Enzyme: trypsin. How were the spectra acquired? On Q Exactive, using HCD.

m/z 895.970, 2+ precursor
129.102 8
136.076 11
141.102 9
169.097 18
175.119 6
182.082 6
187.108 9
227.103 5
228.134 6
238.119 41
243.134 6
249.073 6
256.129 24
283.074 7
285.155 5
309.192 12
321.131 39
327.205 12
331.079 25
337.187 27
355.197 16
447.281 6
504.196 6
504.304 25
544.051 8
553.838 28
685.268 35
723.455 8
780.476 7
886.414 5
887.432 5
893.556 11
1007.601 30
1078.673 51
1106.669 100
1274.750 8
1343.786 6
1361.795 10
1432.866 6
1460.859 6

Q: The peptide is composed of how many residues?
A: 17 residues.

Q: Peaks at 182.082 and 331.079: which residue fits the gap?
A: The spacing of 148.997 matches cysteine (C) with methylthio (MMTS) blocking, whose residue mass is 148.997.

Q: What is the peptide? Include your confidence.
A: RPLVASVGLNVPASVC(mmts)Y
Assignment confidence: secure

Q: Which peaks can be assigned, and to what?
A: 136.076 -> Y immonium, 141.102 -> internal PA-CO, 169.097 -> internal PA, 182.082 -> y1, 187.108 -> internal SV, 228.134 -> internal LN, 238.119 -> internal PAS-H2O, 249.073 -> internal VC(mmts), 256.129 -> internal PAS, 285.155 -> internal GLN, 327.205 -> internal LNV, 331.079 -> y2, 355.197 -> internal VPAS, 447.281 -> b9++, 504.196 -> internal PASVC(mmts), 504.304 -> b10++, 553.838 -> b11++, 685.268 -> y6, 723.455 -> b7, 780.476 -> b8, 893.556 -> b9, 1007.601 -> b10, 1078.673 -> a11, 1106.669 -> b11, 1274.750 -> b13, 1343.786 -> b14-H2O, 1361.795 -> b14, 1432.866 -> a15, 1460.859 -> b15

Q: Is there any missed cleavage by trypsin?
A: Missed sites: 0.

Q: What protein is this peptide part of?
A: Putative cytochrome b-c1 complex subunit Rieske-like protein 1 (UQCRFS1P1, P0C7P4), residues 71 to 87 (shared; other genes: 1).